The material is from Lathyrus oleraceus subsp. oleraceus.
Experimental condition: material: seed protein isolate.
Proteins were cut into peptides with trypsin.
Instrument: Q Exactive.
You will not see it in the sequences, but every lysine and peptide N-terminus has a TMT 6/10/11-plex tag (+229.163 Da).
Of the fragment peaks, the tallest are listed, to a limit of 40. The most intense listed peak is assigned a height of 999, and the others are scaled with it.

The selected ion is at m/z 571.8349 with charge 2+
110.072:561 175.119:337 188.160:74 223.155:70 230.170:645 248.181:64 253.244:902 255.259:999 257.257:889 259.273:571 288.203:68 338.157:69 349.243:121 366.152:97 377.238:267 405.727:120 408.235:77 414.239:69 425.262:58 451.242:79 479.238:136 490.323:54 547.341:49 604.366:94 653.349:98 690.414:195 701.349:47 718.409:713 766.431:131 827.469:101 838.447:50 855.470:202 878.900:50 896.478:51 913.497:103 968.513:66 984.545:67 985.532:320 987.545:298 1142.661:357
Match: FIGGNHIR (99%)
Mods: only the fixed ones
Theoretical neutral mass: 1141.6559 Da
Mass error: -0.6 ppm
Cleavages seen: 7 of 7
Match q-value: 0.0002
Protein match: Uncharacterized protein (KIW84_064889, A0A9D4WDY2)
Position in protein: 69-76
Organism: Pisum sativum
Precursor neutral mass: 1141.655 Da
Order not shown by the fragments: none
Fragment matches: b(5) 718.409, tag ion 230.170, imm H 110.072, parent 1142.661, y(1) 175.119, b(1) 377.238, b(6) 855.470, a(5) 690.414, y(7) 766.431, a(1) 349.243, a(6) 827.469, y(6) 653.349, internal GGNH 366.152, b(4) 604.366, y(3)-NH3 408.235, y(2) 288.203, y(3) 425.262, b(2) 490.323, b(6)-NH3 838.447, b(3) 547.341